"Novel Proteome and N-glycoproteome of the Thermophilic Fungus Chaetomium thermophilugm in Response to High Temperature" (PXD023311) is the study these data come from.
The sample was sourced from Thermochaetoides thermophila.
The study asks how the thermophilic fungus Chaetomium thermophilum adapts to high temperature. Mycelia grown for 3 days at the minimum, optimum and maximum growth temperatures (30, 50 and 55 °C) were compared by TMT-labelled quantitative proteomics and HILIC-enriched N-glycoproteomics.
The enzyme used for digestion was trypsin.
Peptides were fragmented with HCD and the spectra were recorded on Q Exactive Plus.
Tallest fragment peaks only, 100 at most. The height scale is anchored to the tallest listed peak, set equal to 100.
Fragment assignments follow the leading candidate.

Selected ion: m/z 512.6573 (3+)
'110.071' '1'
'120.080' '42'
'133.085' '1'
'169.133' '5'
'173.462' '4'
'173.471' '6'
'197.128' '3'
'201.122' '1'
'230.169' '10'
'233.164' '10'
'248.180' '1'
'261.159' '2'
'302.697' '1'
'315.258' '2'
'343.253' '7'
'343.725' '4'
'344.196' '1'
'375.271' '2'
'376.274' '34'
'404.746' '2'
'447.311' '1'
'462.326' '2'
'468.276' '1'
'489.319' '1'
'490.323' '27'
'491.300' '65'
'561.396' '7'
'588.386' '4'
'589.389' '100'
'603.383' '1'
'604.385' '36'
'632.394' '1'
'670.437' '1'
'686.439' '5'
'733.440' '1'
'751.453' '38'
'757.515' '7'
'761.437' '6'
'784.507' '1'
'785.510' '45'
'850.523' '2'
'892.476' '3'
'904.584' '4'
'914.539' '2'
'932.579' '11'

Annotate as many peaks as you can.
376.274 y1
491.300 y2
604.385 y3
302.697 y3++
751.453 y4
850.523 y5
343.253 b1
490.323 b2
589.389 b3
686.439 b4
785.510 b5
932.579 b6
733.440 y4-H2O
315.258 a1
462.326 a2
561.396 a3
757.515 a5
904.584 a6
169.133 internal-VP-CO
197.128 internal-VP
233.164 internal-FL-CO
261.159 internal-FL
344.196 internal-FVP
120.080 immonium F
230.169 intact tag

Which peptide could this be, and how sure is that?
(tmt)-LFVPVFLDK(tmt)
Probability: 99%

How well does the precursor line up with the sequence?
The deviation from the calculated m/z of 512.6582 is -1.8 ppm.

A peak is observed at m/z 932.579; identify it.
At m/z 932.579: b6, corresponding to the first 6 residues (LFVPVF), charge 1+.

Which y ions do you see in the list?
y1, y2, y3, y4 and y5.

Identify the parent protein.
Tyrosine specific protein phosphatases domain-containing protein (CTHT_0011380, G0S0V5, Chaetomium thermophilum), residues 121 to 129.